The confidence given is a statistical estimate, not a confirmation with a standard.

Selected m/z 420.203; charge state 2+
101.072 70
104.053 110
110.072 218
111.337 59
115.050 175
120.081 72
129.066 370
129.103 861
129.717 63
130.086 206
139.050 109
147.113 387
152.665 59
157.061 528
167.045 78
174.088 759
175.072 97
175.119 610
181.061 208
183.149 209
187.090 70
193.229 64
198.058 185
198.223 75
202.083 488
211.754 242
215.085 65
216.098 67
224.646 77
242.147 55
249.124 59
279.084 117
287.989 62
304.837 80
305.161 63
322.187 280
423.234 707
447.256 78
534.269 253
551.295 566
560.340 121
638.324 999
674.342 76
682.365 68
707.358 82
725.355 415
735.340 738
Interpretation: NSSQTFR
Chance of being right: 0.99
Chemical formula: C34H54N12O13
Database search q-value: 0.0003
From protein: DNA topoisomerase 3 (topB, P96583)
Location: 598-604
Organism: Bacillus subtilis
Neutral mass: 838.391 Da
Residues whose order the peaks leave open: none
Fragment ions:
mz,ion
175.119,y1+
322.187,y2+
423.234,y3+
551.295,y4+
638.324,y5+
725.355,y6+
202.083,b2+
305.161,y2-NH3+
534.269,y4-NH3+
174.088,a2+
157.061,internal-SS-H2O
175.072,internal-SS
216.098,internal-SQ
249.124,internal-TF
101.072,Q immonium
120.081,F immonium

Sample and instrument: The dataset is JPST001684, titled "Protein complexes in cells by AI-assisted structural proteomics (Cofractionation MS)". The sample was taken from Bacillus subtilis subsp. subtilis str. 168. The study maps protein–protein interactions in Bacillus subtilis by combining in-cell crosslinking MS, co-fractionation MS and AlphaFold-Multimer structure prediction. In this co-fractionation dataset, lysates of cells crosslinked in vivo with DSSO and of untreated cells (three replicates each) were separated by size exclusion chromatography and fractions analysed by label-free LC-MS/MS to compare co-elution profiles. Experimental condition: strain: 168. Proteolysis: trypsin. Acquired on Q Exactive.